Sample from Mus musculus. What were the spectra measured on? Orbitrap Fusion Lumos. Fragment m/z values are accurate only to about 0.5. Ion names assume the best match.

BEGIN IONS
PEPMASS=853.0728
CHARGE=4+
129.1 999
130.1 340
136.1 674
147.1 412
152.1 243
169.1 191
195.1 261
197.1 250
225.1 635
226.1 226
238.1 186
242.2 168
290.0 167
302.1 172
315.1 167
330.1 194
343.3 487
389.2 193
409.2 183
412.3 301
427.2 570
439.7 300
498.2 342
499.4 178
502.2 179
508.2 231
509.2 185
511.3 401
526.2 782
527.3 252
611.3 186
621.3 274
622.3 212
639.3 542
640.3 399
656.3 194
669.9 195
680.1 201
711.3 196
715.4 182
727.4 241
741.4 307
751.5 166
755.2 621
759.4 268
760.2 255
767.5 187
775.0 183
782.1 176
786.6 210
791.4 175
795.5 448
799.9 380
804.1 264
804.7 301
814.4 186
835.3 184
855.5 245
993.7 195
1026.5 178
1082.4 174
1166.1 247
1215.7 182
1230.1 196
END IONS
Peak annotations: 147.1 = y1+; 343.3 = y3+; 225.1 = b2+; 427.2 = b4+; 526.2 = b5+; 639.3 = b6+; 767.5 = b7+; 129.1 = y1-H2O+; 412.3 = y4-H3PO4+; 511.3 = y5-H3PO4+; 741.4 = y7-H3PO4+; 855.5 = y8-H3PO4+; 409.2 = b4-H2O+; 508.2 = b5-H2O+; 621.3 = b6-H2O+; 669.9 = b12-H3PO4++; 727.4 = b13-H3PO4++; 791.4 = b14-H3PO4++; 197.1 = a2+; 498.2 = a5+; 611.3 = a6+; 527.3 = b5+ isotope
Best match: HSSDVLKEES(ph)EDDQNHS(ph)DEDNTEVS(ph)PVK
Conf.: very high, 98%
PTMs: phosphorylation on S10, phosphorylation on S17 and phosphorylation on S25 | Molecular formula: C127H200N37O67P3 | Calculated mass: 3408.2593 Da | Intensity explained: 45% | Species: Mus musculus